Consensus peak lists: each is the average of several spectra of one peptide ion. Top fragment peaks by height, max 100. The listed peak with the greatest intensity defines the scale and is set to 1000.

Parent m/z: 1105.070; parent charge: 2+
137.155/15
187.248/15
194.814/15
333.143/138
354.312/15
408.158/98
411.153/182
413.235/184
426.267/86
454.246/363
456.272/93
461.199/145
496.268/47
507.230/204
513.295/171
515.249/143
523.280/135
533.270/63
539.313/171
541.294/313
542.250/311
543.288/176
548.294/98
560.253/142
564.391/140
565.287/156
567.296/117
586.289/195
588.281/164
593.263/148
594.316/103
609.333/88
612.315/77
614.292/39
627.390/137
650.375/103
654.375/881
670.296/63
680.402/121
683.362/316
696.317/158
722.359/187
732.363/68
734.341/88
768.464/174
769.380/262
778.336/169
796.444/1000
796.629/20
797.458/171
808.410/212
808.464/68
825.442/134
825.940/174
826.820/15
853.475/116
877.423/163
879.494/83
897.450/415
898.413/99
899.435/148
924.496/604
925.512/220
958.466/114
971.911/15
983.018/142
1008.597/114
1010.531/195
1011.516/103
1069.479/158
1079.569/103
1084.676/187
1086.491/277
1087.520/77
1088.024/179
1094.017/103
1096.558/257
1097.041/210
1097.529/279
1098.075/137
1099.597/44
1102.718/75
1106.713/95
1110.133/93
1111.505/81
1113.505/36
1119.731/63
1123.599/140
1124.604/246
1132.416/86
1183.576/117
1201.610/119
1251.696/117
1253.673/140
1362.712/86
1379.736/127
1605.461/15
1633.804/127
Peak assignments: 454.246 (y4), 654.375 (y6), 769.380 (y7), 897.450 (y8), 1010.531 (y9), 1123.599 (y10), 1251.696 (y11), 1379.736 (y12), 825.442 (y15 2+), 333.143 (b4), 461.199 (b5), 560.253 (b6), 958.466 (b10), 1086.491 (b11), 1362.712 (y12-NH3), 542.250 (b6-H2O), 670.296 (b7-H2O), 1069.479 (b11-NH3), 1096.558 (precursor-NH3 2+), 825.940 (y15 2+ isotope)
Matches:
* GTSSQVQAAQQLIQDSLAAHR | firm, 99%
Modifications: none
Chemical formula: C91H153N31O33
Calculated monoisotopic mass: 2208.1247 Da
Matched intensity: 29%
Backbone bonds with an ion: 11 of 20

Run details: Sample source (organism): Zea mays. The experiment used CID for fragmentation.